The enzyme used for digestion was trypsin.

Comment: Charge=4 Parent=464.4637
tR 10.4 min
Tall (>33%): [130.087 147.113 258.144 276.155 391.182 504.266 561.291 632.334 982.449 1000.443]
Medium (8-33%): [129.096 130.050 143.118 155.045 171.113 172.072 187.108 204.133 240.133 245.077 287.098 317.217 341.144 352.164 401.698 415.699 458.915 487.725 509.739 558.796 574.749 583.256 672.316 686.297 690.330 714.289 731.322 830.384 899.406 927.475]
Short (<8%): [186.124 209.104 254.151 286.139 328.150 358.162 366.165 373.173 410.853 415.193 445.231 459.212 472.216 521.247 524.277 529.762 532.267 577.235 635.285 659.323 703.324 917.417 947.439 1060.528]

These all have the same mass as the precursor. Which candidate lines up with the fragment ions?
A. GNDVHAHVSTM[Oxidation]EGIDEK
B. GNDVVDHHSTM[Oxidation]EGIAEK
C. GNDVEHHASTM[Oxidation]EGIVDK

Candidate A.

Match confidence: secure, 99%
Annotation:
258.144	y2-H2O
276.155	y2
391.182	y3
561.291	y5
147.113	y1
504.266	y4
130.087	y1-NH3
899.406	y16++
731.322	b7
690.330	y6
172.072	b2
672.316	y6-H2O
415.699	b8++
830.384	b8
143.118	int(GI-CO)
583.256	b11++
509.739	b10++
155.045	b2-NH3
352.164	int(DVH)
245.077	int(DE)
187.108	int(VS)
287.098	b3
714.289	b7-NH3
171.113	int(GI)
574.749	b11-NH3++
445.231	int(VHAH)
917.417	b9
459.212	b9++
209.104	int(HA)
286.139	int(GID)
703.324	a7
358.162	int(IDE)
577.235	b6-NH3
373.173	y3-H2O
366.165	b7++